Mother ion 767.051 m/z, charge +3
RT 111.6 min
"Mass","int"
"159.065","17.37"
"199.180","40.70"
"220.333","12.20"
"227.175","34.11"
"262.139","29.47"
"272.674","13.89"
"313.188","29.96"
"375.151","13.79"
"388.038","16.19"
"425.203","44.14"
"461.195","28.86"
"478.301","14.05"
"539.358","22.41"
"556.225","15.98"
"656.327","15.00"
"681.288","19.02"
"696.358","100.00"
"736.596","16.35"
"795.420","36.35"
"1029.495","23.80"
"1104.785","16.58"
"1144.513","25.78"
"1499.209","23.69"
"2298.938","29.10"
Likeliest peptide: LLAQLLGTSEEDSM[Oxidation]VGTLYDK (0.90)
Modifications: oxidation on M14; Calculated monoisotopic mass: 2298.1301 Da; Intensity explained: 63%; Backbone bonds with an ion: 8 of 20; Taxon: Homo sapiens; Neutral mass: 2298.131 Da
Labelled peaks: 199.180: a2, 227.175: b2, 262.139: y2, 313.188: int. LAQ, 375.151: int. GTSE, 425.203: y3, 539.358: b5, 696.358: y6, 795.420: y7, 1029.495: y9, 1144.513: y10

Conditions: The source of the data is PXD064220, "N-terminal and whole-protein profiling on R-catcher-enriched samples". The sample originates from Homo sapiens. Sample details: material: cell line lysate, R-catcher-enriched proteins; treatment: R-catcher pull-down (N-terminal arginylation binder); extract: whole-protein tryptic digest, high-pH RPLC fractionated; fraction: high-pH fraction 05. enzyme=trypsin. The fragmentation method was HCD, and the measurements were made on Q Exactive.